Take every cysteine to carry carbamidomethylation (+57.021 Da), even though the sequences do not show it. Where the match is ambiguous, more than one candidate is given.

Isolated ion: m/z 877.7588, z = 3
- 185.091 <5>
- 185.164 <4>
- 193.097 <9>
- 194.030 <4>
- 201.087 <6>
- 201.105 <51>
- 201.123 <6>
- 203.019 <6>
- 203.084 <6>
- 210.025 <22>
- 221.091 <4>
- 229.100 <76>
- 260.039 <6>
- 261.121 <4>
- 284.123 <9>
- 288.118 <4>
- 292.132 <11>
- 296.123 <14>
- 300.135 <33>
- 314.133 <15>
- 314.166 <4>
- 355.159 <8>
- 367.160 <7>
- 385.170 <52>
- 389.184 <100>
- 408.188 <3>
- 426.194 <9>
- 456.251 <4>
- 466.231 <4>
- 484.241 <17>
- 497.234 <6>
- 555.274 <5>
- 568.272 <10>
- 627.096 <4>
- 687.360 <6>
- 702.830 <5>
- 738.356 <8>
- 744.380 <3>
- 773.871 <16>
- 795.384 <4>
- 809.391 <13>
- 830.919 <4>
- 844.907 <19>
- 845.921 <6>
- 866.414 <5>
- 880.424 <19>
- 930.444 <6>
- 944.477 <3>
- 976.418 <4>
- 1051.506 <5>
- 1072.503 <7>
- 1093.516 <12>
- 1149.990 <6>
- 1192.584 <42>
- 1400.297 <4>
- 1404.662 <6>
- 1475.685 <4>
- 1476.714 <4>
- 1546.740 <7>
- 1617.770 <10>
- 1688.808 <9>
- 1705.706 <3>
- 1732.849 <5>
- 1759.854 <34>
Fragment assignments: 292.132 y3 +MAA | 389.184 y4 +P | 687.360 b6 | 744.380 b7 +G | 930.444 b8 +W | 1093.516 b9 +Y | 1192.584 b10 +V | 1404.662 b12 +PD | 702.830 b12^2+ | 1475.685 b13 +A | 738.356 b13^2+ | 1546.740 b14 +A | 773.871 b14^2+ | 1617.770 b15 +A | 809.391 b15^2+ | 1688.808 b16 +A | 844.907 b16^2+ | 1759.854 b17 +A | 880.424 b17^2+ | 1072.503 b21^2+ | 185.091 internal PS | 201.087 internal EA | 201.105 internal PM-28 | 203.084 internal MA | 229.100 internal PM | 284.123 internal PDA | 288.118 internal SEA | 296.123 internal PSE-18 | 300.135 internal PMA | 314.133 internal PSE | 355.159 internal PDAA | 385.170 internal APSE | 426.194 internal PDAAA | 484.241 internal PSEAV | 497.234 internal PDAAAA
Top candidate: AVEIHHGWYVPDAAAAAPSEAVPMAA
Confidence: near certain
Other contenders: -
Modifications: none | Molecular formula: C119H175N31O35S | Mass error: -1.6 ppm | Intensity explained: 80% | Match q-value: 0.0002 | Residues whose order the peaks leave open: A1-H6, P11-D12, P18-A21, M24-A26

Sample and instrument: Taxon: Arabidopsis thaliana. The digesting enzyme was trypsin. The instrument in this experiment was Q Exactive.